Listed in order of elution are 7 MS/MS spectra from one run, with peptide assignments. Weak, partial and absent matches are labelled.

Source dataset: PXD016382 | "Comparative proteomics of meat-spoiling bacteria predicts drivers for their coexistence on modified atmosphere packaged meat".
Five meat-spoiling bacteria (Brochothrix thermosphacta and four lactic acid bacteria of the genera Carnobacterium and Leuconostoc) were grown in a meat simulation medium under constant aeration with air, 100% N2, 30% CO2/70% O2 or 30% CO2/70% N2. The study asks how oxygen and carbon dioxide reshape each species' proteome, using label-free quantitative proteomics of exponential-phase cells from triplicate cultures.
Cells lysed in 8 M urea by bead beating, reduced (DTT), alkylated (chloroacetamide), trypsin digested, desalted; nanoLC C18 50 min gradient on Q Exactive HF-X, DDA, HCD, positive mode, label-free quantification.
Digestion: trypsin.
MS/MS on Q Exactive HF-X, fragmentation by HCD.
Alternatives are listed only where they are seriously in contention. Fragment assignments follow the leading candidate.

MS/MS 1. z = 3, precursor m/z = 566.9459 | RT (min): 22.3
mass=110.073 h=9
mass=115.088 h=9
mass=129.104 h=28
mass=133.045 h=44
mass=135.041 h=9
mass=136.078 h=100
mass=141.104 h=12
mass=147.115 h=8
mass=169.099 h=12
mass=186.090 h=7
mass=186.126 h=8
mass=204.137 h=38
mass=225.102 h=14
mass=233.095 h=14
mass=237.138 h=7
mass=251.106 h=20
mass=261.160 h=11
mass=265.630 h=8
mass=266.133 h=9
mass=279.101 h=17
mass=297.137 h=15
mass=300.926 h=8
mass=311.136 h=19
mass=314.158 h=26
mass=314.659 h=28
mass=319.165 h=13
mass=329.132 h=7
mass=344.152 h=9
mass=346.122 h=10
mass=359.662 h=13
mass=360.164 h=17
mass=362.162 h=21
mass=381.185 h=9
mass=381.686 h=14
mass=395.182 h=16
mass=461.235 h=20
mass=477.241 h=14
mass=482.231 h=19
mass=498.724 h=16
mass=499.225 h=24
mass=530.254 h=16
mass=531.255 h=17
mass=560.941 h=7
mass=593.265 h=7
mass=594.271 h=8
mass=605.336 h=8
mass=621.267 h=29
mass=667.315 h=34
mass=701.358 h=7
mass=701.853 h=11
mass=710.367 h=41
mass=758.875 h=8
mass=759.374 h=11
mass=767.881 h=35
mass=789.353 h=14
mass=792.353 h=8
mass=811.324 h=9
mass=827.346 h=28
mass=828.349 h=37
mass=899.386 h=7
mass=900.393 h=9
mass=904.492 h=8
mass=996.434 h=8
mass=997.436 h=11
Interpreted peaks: 147.115 -> y1 +K; 261.160 -> y2 +N; 477.241 -> y4 +SE; 605.336 -> y5 +K; 904.492 -> y8 +GEI; 710.367 -> y13^2; 767.881 -> y14^2 +D; 279.101 -> b2 +YD; 129.104 -> y1-18; 701.358 -> y13-18^2; 701.853 -> y13-17^2; 758.875 -> y14-18^2; 759.374 -> y14-17^2; 251.106 -> a2; 560.941 -> precursor-17^3; 136.078 -> imm Y
Best hit: YDGTNDKGEIKSENK isolated at M+1 (0.60) or YDGTNDKGELKSENK isolated at M+1 (0.25)
I/L variants: identical fragment masses.

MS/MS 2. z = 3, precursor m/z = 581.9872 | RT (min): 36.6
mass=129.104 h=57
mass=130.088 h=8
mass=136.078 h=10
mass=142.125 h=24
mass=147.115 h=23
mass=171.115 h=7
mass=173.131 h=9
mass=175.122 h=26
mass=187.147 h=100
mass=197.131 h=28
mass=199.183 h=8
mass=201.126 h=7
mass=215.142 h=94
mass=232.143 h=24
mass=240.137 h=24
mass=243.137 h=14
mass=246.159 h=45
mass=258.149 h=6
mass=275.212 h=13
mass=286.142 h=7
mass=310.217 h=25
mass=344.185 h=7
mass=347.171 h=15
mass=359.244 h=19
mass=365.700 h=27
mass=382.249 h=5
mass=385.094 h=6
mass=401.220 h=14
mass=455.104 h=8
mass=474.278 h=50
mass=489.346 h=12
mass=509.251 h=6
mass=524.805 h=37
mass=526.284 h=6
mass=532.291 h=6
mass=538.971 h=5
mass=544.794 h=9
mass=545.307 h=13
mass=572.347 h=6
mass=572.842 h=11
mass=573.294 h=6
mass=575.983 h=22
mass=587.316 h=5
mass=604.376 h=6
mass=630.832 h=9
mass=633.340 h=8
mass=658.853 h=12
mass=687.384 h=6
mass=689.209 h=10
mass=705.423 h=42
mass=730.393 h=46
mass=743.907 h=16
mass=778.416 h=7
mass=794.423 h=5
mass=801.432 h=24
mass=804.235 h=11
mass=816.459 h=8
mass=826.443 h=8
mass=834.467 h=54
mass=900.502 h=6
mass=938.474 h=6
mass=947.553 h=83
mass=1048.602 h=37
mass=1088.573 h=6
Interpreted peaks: 175.122 -> y1 +R; 232.143 -> y2 +G; 347.171 -> y3 +N[Deamidated]; 532.291 -> y5 +GK; 633.340 -> y6 +T; 730.393 -> y7 +P; 365.700 -> y7^2; 801.432 -> y8 +A; 401.220 -> y8^2; 900.502 -> y9 +V; 544.794 -> y11^2 +ST; 658.853 -> y13^2 +DI; 743.907 -> y15^2 +GI; 538.971 -> y16^3 +K; 258.149 -> b2 +EK; 240.137 -> b2-18; 826.443 -> b8-18; 575.983 -> precursor-18^3; 286.142 -> GID internal
Best hit: EKGIDISTVAPTGKN[Deamidated]GR (0.99)
Precursor mass error: +13.5 ppm
Intensity explained: 24%
Source protein: Dihydrolipoamide acetyltransferase component of pyruvate dehydrogenase complex (RAK27_16750, A0AAW9K7Y3)

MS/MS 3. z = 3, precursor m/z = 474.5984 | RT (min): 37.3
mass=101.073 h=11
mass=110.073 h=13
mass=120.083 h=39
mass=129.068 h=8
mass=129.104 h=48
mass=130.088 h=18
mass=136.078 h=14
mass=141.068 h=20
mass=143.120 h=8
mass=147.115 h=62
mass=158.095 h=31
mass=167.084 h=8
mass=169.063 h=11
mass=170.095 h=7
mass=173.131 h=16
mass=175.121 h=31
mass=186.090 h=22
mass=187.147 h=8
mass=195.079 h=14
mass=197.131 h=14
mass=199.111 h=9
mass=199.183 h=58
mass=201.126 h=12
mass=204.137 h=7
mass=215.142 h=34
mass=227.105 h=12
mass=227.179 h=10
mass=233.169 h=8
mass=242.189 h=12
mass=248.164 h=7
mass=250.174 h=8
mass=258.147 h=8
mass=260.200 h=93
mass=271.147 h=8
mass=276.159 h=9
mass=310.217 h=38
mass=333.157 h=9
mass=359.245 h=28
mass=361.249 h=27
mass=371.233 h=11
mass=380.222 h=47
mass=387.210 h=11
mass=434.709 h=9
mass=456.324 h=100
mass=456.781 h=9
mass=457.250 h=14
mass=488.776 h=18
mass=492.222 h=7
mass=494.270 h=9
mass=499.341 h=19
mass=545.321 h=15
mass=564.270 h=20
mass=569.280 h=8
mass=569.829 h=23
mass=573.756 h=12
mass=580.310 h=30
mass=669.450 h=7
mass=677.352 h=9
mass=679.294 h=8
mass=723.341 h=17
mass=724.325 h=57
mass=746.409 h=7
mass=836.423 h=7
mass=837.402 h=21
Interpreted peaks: 147.115 -> y1 +K; 488.776 -> y9^2; 545.321 -> y10^2 +L; 186.090 -> b2 +NA; 333.157 -> b3 +F; 129.104 -> y1-18; 130.088 -> y1-17; 169.063 -> b2-17; 158.095 -> a2; 110.073 -> imm H; 120.083 -> imm F
Best hit: NAFLGINHSIAHK (0.40) or NAFLGINHSLAHK (0.15)
I/L variants: identical fragment masses.

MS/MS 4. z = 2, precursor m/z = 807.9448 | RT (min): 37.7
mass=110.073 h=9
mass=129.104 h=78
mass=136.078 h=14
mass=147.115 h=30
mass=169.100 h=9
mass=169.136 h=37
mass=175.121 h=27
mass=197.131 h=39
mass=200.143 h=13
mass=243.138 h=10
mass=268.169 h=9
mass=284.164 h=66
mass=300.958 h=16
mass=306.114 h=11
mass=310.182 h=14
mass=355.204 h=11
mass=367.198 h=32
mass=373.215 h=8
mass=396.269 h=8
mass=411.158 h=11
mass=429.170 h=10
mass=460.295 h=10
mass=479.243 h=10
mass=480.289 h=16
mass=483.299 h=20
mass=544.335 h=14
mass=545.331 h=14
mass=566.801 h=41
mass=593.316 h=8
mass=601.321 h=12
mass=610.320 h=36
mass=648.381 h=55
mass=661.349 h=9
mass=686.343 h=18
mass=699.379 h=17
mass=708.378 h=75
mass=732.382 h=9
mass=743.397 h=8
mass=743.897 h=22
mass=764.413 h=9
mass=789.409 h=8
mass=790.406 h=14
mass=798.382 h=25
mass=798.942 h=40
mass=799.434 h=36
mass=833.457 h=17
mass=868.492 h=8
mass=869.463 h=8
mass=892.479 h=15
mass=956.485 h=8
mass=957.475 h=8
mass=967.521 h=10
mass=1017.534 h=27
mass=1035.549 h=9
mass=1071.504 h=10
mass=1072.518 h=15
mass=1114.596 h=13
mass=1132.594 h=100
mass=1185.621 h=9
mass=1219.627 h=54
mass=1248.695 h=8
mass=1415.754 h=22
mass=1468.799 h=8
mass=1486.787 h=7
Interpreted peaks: 147.115 -> y1 +K; 310.182 -> y2 +Y; 367.198 -> y3 +G; 480.289 -> y4 +L; 648.381 -> y6 +PA; 833.457 -> y8 +GQ; 1035.549 -> y9 +W[Oxidation]; 1132.594 -> y10 +P; 566.801 -> y10^2; 1219.627 -> y11 +S; 610.320 -> y11^2; 1415.754 -> y13 +PV; 708.378 -> y13^2; 1486.787 -> y14 +A; 743.897 -> y14^2; 200.143 -> b2 +KA; 396.269 -> b4 +PV; 483.299 -> b5 +S; 967.521 -> b9; 1248.695 -> b12 +PAL; 129.104 -> y1-18; 699.379 -> y13-18^2; 764.413 -> b7-18; 798.942 -> precursor-18^2; 799.434 -> precursor-17^2; 169.100 -> AP internal; 169.136 -> PV-28 internal; 197.131 -> PV internal; 268.169 -> APV internal; 284.164 -> PVS internal; 355.204 -> APVS internal; 136.078 -> imm Y
Best hit: KAPVSPW[Oxidation]GQPALGYK (0.75)

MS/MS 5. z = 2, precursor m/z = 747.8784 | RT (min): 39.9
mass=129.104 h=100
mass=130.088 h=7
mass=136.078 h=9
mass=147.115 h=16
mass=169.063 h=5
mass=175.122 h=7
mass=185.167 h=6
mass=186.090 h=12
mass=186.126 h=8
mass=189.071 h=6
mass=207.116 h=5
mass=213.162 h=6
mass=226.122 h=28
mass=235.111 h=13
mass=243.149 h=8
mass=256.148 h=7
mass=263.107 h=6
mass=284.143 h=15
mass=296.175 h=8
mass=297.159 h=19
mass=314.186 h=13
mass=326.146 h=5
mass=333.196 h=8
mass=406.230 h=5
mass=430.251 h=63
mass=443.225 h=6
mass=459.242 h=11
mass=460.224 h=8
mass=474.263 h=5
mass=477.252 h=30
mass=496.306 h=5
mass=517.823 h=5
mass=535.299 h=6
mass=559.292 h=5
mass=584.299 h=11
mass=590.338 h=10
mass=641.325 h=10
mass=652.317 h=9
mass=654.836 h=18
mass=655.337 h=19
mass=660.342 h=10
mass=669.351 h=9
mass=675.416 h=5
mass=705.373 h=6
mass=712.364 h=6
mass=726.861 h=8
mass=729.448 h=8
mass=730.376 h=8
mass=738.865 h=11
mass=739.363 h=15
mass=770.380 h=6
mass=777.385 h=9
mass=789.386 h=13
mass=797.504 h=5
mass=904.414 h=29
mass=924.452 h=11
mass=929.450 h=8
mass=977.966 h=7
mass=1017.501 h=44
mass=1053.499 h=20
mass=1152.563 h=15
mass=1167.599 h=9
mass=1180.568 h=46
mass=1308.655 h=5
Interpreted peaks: 147.115 -> y1 +K; 333.196 -> y2 +W; 430.251 -> y3 +P; 559.292 -> y4 +E; 660.342 -> y5 +T; 789.386 -> y6 +E; 904.414 -> y7 +D; 1017.501 -> y8 +I; 1180.568 -> y9 +Y; 1308.655 -> y10 +K; 654.836 -> y10^2; 186.090 -> b2 +AN; 314.186 -> b3 +K; 477.252 -> b4 +Y; 590.338 -> b5 +I; 129.104 -> y1-18; 130.088 -> y1-17; 169.063 -> b2-17; 296.175 -> b3-18; 297.159 -> b3-17; 459.242 -> b4-18; 460.224 -> b4-17; 738.865 -> precursor-17^2; 243.149 -> NK internal; 256.148 -> PW-28 internal; 284.143 -> PW internal; 136.078 -> imm Y; 655.337 -> y10^2 iso1; 739.363 -> precursor-17^2 iso1
Best hit: ANKYIDETEPWK isolated at M+1 (0.99)
Intensity explained: 66%

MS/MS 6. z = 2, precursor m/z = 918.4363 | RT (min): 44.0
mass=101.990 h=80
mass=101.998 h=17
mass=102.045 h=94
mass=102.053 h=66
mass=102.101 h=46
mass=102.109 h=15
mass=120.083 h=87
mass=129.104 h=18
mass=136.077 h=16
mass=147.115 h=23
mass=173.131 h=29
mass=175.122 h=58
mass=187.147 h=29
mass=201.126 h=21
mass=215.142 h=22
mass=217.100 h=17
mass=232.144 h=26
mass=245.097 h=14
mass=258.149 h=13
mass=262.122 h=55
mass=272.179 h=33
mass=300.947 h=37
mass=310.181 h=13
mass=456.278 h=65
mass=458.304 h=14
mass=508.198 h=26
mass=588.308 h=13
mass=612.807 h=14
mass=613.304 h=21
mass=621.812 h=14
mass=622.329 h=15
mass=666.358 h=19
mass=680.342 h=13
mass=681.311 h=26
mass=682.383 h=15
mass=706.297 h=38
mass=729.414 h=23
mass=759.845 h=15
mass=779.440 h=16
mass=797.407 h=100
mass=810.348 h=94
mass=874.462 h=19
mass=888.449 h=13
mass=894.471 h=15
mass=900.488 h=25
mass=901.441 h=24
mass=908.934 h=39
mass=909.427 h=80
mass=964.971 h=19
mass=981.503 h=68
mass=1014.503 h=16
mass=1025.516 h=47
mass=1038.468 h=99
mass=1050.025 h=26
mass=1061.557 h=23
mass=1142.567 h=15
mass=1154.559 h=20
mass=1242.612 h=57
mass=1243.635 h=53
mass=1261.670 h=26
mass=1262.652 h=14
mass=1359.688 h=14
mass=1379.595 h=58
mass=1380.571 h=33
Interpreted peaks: 175.122 -> y1 +R; 681.311 -> y6; 810.348 -> y7 +E; 1038.468 -> y9 +LD; 1379.595 -> y12 +PED; 456.278 -> b3 +WIR; 682.383 -> b5 +PE; 797.407 -> b6 +D; 1025.516 -> b8 +LD; 1154.559 -> b9 +E; 759.845 -> y13-17^2; 272.179 -> a2; 908.934 -> precursor-18^2; 909.427 -> precursor-17^2
Best hit: WIRPEDLDENMSSSR isolated at M+1 (0.85)
Intensity explained: 35%
Source protein: Peptide chain release factor 3 (prfC, A0AAW9K0V8)

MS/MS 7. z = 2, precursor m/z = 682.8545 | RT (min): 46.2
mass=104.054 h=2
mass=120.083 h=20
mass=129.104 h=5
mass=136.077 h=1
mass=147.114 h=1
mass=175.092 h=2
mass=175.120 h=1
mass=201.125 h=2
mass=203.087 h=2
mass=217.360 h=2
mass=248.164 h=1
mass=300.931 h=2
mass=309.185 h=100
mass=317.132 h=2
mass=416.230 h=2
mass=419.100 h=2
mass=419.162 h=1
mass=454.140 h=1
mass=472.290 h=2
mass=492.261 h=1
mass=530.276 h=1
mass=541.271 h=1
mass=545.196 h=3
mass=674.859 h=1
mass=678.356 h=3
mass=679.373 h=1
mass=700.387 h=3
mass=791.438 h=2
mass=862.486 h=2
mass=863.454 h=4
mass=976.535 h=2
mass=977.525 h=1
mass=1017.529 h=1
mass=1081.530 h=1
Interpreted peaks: 147.114 -> y1 +K; 248.164 -> y2 +T; 678.356 -> y6; 791.438 -> y7 +L; 862.486 -> y8 +A; 976.535 -> y9 +N; 203.087 -> b2 +MA; 317.132 -> b3 +N; 129.104 -> y1-18; 175.092 -> a2; 104.054 -> imm M
Best hit: MANANALGMIETK isolated at M+1 (0.90)
Intensity explained: 13%
Source protein: BMC domain-containing protein (RAK27_04080, A0AAW9K0D6)